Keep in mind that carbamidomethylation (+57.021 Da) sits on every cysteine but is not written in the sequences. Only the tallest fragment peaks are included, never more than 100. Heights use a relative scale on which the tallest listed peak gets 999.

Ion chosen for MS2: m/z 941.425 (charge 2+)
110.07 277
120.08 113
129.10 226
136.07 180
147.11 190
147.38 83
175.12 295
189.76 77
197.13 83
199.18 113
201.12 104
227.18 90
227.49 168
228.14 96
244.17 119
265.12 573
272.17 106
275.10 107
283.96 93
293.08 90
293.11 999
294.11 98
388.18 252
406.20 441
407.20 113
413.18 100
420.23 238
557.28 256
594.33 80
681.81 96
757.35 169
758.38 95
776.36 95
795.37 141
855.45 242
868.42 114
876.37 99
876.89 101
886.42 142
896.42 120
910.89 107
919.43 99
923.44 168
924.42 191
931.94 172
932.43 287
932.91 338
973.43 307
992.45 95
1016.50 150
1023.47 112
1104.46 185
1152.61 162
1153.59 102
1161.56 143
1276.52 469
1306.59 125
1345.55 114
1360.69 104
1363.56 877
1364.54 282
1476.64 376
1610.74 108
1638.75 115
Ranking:
  EYLLSGDMSEAEHCLK	0.99
Modifications: only the fixed ones; Formula: C79H124N20O29S2; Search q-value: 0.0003; From protein: Programmed cell death protein 4 (PDCD4, A4IFD1); Species: Bos taurus; Observed mass: 1880.835 Da
Labelled peaks: y1 147.11, y3 420.23, y4 557.28, y7 886.42, y8 973.43, y9 1104.46, y11 1276.52, y12 1363.56, y13 1476.64, y14++ 795.37, y15++ 876.89, b2 293.11, b3 406.20, y1-H2O 129.10, y12-H2O 1345.55, b2-H2O 275.10, b3-H2O 388.18, a2 265.12, prec-H2O++ 932.43, prec-NH3++ 932.91, internal-LS 201.12, immonium H 110.07, immonium Y 136.07

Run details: Material from Bos taurus was analysed. Sample conditions: strain: Holstein; material: rumen epithelium. enzyme=trypsin. Which instrument and fragmentation? Q Exactive HF and HCD.